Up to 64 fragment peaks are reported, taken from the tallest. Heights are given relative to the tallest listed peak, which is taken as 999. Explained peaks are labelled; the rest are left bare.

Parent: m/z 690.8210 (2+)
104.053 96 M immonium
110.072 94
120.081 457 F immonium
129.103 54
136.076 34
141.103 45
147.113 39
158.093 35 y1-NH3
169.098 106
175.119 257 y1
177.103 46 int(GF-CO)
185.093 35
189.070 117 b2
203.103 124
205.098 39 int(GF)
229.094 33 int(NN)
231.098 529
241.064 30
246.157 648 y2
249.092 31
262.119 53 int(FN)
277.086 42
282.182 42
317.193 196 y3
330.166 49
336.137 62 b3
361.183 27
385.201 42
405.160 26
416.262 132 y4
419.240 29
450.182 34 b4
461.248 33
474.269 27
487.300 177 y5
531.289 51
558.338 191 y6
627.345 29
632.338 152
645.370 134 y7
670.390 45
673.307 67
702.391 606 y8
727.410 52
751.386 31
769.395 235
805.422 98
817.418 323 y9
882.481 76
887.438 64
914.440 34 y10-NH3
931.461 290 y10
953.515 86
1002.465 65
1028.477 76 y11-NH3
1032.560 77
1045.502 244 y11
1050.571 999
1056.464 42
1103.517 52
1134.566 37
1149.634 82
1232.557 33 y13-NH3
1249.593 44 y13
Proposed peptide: MGFNNDGSAAVAAR, probability 0.99
PTMs: none
Elemental formula: C56H89N19O20S
Theoretical neutral mass: 1379.6252 Da
Mass error: +1.6 ppm
Bond coverage: 13 of 13
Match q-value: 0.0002
Species: Streptomyces rimosus

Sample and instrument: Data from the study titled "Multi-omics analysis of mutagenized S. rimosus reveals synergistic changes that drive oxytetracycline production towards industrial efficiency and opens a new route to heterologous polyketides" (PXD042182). Biological source: Streptomyces rimosus subsp. rimosus. Experimental condition: material: cells. The digesting enzyme was trypsin. The experiment used Q Exactive HF as its mass spectrometer. Note that fragments of known charge are reported as if singly charged.